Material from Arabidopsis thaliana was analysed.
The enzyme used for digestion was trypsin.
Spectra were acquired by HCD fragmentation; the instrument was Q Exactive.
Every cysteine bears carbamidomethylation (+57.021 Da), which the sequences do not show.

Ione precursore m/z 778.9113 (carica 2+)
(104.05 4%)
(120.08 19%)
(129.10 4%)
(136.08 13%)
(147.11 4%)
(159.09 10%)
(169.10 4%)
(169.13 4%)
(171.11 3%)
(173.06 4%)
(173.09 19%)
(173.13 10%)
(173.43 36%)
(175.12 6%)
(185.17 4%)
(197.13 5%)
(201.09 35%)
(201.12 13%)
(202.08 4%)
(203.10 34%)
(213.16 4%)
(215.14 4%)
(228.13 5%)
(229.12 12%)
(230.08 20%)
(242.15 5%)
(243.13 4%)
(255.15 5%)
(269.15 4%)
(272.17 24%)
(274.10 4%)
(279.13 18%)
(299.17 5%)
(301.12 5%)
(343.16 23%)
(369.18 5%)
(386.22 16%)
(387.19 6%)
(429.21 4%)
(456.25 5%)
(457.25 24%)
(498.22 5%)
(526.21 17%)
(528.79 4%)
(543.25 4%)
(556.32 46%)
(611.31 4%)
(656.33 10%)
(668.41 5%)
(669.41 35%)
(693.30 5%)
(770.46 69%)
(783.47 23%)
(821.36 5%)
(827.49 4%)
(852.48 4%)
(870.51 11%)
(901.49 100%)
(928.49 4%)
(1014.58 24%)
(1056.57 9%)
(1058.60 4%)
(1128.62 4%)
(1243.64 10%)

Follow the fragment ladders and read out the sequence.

The precursor, m/z 778.9113 with charge state 2+, has neutral mass 1555.808 Da.

y ions read from the C-terminal end; the starting point is water plus a proton (19.018):
y1 175.12: +156.10 = R
y2 272.17: +97.05 = P
y3 386.22: +114.05 = N
y4 457.25: +71.03 = A
y5 556.32: +99.07 = V
y6 669.41: +113.09 = L/I
y7 770.46: +101.05 = T
y8 901.49: +131.03 = M
y9 1014.58: +113.09 = L/I
y10 1128.62: +114.04 = N
y11 1243.64: +115.02 = D
From the last y ion up to MH+: 313.18 = an open gap

b ions: N-terminus first, starting mass one proton (1.007):
b2 201.09: +200.08 = a gap (could be A + E, in either order)
b ion 656.33: +455.24 = an open gap

Joining the ladders at b 201.09 and y 1243.64: 113.09 = L/I

What the steps support is [200.08]LDNLMTLVANPR; they leave the rest open. L stands for leucine or isoleucine, which have the same mass.

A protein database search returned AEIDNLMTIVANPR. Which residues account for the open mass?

- AE: calculated 200.080, observed 200.08
The whole peptide comes to 1555.803 Da, against 1555.808 measured.

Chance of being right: 99%
Labelled peaks: {"104.05": "imm. M", "171.11": "internal VA", "173.09": "a2", "175.12": "y1", "185.17": "internal IV-CO", "197.13": "internal TI-H2O", "201.09": "b2", "201.12": "internal ID-CO", "202.08": "internal DN-CO", "213.16": "internal IV", "215.14": "internal TI", "228.13": "internal NL", "229.12": "internal ID", "230.08": "internal DN", "243.13": "internal EI", "255.15": "y2-NH3", "272.17": "y2", "343.16": "internal IDN", "386.22": "y3", "456.25": "internal IDNL", "457.25": "y4", "526.21": "b5-NH3", "556.32": "y5", "656.33": "b6", "669.41": "y6", "770.46": "y7", "901.49": "y8", "1014.58": "y9", "1128.62": "y10", "1243.64": "y11"}